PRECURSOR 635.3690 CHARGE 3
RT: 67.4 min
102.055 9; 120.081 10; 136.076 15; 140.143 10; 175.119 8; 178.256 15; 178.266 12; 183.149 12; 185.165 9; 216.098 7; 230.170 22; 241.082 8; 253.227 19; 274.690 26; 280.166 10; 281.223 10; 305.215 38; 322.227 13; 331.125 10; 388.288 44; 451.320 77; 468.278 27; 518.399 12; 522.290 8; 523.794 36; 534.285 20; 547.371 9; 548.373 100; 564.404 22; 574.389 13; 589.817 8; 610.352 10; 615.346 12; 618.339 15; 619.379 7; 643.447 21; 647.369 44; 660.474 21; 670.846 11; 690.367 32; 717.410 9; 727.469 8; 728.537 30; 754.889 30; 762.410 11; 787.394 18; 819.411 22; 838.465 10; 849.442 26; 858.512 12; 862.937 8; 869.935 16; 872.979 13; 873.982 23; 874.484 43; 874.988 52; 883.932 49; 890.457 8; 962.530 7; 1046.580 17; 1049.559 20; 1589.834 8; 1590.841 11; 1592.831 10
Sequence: [+304.2071]-VRELEDMYLK[+304.2071]
Assignment confidence: 90%
Runners-up: nothing close
Formula: C73[13C]14H144N16[15N]4O24S
Calculated monoisotopic mass: 1903.0734 Da
Bonds covered: 4 of 9
Source protein: Switch-associated protein 70 (Swap70, Q6A028)
Residues: 419-428
Species: Mus musculus
Neutral mass: 1903.085 Da
Peak annotations: [(102.055, "E immonium"), (136.076, "Y immonium"), (305.215, "tag ion"), (451.320, "y1"), (523.794, "b6++"), (564.404, "y2"), (670.846, "b8++"), (727.469, "y3"), (858.512, "y4"), (1046.580, "b6")]

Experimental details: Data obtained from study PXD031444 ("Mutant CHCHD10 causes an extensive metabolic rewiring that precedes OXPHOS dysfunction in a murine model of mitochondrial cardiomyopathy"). Sample origin: Mus musculus. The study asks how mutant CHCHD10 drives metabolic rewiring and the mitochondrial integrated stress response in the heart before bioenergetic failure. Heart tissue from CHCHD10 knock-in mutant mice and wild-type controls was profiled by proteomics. The sample: material: heart. Enzyme: trypsin. MS2 spectra: HCD, acquired on Orbitrap Fusion Lumos.